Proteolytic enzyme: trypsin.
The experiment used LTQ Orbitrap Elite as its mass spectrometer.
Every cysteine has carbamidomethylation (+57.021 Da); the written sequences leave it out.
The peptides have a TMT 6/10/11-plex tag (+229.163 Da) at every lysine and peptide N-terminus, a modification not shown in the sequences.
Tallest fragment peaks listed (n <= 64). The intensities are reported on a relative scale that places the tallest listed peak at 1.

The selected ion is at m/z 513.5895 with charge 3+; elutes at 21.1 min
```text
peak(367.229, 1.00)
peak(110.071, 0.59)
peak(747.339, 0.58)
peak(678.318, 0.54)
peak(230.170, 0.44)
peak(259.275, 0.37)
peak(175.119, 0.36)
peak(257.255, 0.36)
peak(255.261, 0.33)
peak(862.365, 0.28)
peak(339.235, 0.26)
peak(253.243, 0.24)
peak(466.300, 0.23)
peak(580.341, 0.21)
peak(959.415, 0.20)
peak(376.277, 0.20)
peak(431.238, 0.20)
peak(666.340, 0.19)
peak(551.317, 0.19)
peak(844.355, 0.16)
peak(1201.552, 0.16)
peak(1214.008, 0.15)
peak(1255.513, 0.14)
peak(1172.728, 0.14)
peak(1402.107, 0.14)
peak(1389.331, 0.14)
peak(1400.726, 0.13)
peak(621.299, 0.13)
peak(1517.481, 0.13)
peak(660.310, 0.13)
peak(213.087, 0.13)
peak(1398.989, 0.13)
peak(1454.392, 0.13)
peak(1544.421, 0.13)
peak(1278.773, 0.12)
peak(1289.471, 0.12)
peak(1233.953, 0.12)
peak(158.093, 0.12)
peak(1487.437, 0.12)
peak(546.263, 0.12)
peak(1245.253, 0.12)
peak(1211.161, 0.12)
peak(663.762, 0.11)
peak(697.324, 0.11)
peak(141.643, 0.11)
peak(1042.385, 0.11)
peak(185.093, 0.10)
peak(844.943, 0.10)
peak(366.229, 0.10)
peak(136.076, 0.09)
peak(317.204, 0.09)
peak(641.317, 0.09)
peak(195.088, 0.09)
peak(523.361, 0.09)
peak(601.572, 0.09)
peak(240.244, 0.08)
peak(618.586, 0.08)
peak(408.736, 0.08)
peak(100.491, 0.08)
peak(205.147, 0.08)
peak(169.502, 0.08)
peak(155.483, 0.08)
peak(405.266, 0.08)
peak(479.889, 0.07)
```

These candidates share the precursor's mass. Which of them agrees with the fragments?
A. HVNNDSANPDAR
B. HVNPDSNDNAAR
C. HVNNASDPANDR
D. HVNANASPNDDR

Answer: B, HVNPDSNDNAAR.

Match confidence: 0.99
Annotation: b(1) at 367.229, H immonium at 110.071, y(7) at 747.339, cleaved tag at 230.170, y(1) at 175.119, y(8) at 862.365, a(1) at 339.235, b(2) at 466.300, b(3) at 580.341, y(9) at 959.415, y(4) at 431.238, y(8)-H2O at 844.355, y(6) at 660.310, y(1)-NH3 at 158.093, y(5) at 546.263